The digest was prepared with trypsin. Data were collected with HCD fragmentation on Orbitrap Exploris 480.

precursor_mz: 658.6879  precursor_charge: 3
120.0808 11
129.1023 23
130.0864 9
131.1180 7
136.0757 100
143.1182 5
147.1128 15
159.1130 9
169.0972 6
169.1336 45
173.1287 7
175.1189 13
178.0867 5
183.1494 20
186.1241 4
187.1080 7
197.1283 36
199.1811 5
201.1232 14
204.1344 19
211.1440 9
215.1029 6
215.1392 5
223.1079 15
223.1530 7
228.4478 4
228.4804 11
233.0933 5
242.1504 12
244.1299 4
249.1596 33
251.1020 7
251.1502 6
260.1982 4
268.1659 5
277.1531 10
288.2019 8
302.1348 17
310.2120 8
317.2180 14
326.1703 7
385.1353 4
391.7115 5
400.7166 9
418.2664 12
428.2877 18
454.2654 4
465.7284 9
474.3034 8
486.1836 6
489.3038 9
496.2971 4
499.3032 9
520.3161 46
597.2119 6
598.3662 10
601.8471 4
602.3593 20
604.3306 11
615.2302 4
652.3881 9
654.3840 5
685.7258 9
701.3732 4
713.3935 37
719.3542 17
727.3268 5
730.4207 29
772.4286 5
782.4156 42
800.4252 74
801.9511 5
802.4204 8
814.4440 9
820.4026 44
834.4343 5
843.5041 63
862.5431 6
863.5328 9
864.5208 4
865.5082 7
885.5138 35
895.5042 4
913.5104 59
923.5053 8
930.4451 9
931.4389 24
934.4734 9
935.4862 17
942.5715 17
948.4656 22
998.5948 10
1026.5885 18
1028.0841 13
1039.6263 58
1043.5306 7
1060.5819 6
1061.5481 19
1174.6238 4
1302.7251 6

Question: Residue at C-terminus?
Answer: Lysine (K).

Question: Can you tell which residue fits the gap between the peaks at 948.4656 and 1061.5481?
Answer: Observed difference: 113.0825. Matching residue: leucine or isoleucine (L/I). Residue mass: 113.0841.

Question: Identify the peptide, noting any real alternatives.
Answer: {"ARGLTVDSILQTDDATLGK": 0.99}

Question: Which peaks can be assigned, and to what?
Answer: 129.1023 = y1-H2O; 130.0864 = y1-NH3; 147.1128 = y1; 159.1130 = y3²⁺; 186.1241 = y2-H2O; 187.1080 = y2-NH3; 201.1232 = y4-NH3²⁺; 204.1344 = y2; 302.1348 = internal VDS; 317.2180 = y3; 391.7115 = b8-H2O²⁺; 400.7166 = b8²⁺; 418.2664 = y4; 465.7284 = y9-H2O²⁺; 489.3038 = y5; 499.3032 = b5; 598.3662 = b6; 604.3306 = y6; 713.3935 = b7; 719.3542 = y7; 772.4286 = a8; 782.4156 = b8-H2O; 800.4252 = b8; 820.4026 = y8; 885.5138 = a9; 895.5042 = b9-H2O; 913.5104 = b9; 930.4451 = y9-H2O; 931.4389 = y9-NH3; 948.4656 = y9; 998.5948 = a10; 1026.5885 = b10; 1043.5306 = y10-H2O; 1061.5481 = y10; 1174.6238 = y11
Another precursor seems to contribute: LYPVLQQSLVR (2+), giving 175.1189 = y1; 277.1531 = b2; 474.3034 = y4; 602.3593 = y5; 730.4207 = y6; 843.5041 = y7; 942.5715 = y8; 1039.6263 = y9